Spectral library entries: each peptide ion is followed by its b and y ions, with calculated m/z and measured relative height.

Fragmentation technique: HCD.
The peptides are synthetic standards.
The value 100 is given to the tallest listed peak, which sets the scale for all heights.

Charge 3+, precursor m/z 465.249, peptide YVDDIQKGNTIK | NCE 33
147.113=100 y1 / 260.197=23 y2 / 263.139=25 b2 /
394.735=5 y7 2+ / 451.277=25 y8 2+ / 475.287=7 y4 /
508.790=27 y9 2+ / 532.309=55 y5 / 566.304=80 y10 2+ /
615.838=43 y11 2+ / 660.404=65 y6 / 788.462=32 y7 /
1016.573=8 y9

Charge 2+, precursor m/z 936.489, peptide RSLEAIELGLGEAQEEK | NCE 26
147.113=49 y1 / 276.155=80 y2 / 405.198=38 y3 /
486.267=38 b4 / 533.257=31 y4 / 557.304=12 b5 /
604.294=73 y5 / 670.388=71 b6 / 733.336=10 y6 /
790.358=71 y7 / 798.915=13 b15 2+ / 799.431=100 b7 /
903.442=12 y8 / 912.515=82 b8 / 960.463=56 y9 /
969.536=44 b9 / 1073.547=46 y10 / 1082.620=56 b10 /
1202.590=34 y11 / 1268.684=46 b12 / 1315.674=8 y12 /
1339.722=24 b13 / 1386.711=29 y13 / 1467.780=11 b14 /
1596.823=25 b15

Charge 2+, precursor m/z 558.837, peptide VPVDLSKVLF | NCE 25
166.086=10 y1 / 197.128=18 b2 / 279.170=11 y2 /
296.197=5 b3 / 411.224=3 b4 / 419.755=3 b8 2+ /
460.776=2 y8 2+ / 476.297=20 b9 2+ / 506.334=1 y4 /
509.303=100 y9 2+ / 524.308=3 b5 / 593.366=4 y5 /
706.450=3 y6 / 739.435=4 b7 / 821.477=8 y7 /
838.503=6 b8 / 920.545=8 y8 / 951.587=4 b9 /
1017.598=3 y9

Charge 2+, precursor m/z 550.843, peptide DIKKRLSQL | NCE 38
132.102=7 y1 / 229.118=6 b2 / 260.160=4 y2 /
347.193=2 y3 / 421.266=5 b7 2+ / 436.787=49 y7 2+ /
485.308=12 b4 / 493.329=17 y8 2+ / 616.378=28 y5 /
641.409=7 b5 / 744.473=100 y6 / 754.493=5 b6 /
841.525=6 b7 / 872.568=84 y7 / 969.584=4 b8

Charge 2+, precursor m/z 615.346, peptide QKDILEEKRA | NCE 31
246.156=9 y2 / 372.188=9 b3 / 374.251=36 y3 /
429.756=6 y7 2+ / 485.272=5 b4 / 487.269=12 y8 2+ /
503.294=27 y4 / 551.317=30 y9 2+ / 570.822=23 b9 2+ /
632.336=55 y5 / 745.420=80 y6 / 858.504=47 y7 /
973.531=100 y8

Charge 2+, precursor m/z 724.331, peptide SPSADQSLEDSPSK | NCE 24
147.113=7 y1 / 185.092=46 b2 / 234.145=4 y2 /
272.124=28 b3 / 331.198=53 y3 / 343.161=25 b4 /
418.230=66 y4 / 458.188=46 b5 / 495.741=3 y9 2+ /
533.257=30 y5 / 553.254=7 y10 2+ / 586.247=29 b6 /
588.773=4 y11 2+ / 632.289=33 y12 2+ / 662.299=46 y6 /
673.279=12 b7 / 680.815=100 y13 2+ / 775.383=26 y7 /
786.363=9 b8 / 862.415=74 y8 / 915.405=13 b9 /
990.474=45 y9 / 1030.432=45 b10 / 1105.501=88 y10 /
1117.464=17 b11 / 1176.538=45 y11 / 1263.570=64 y12 /
1301.549=5 b13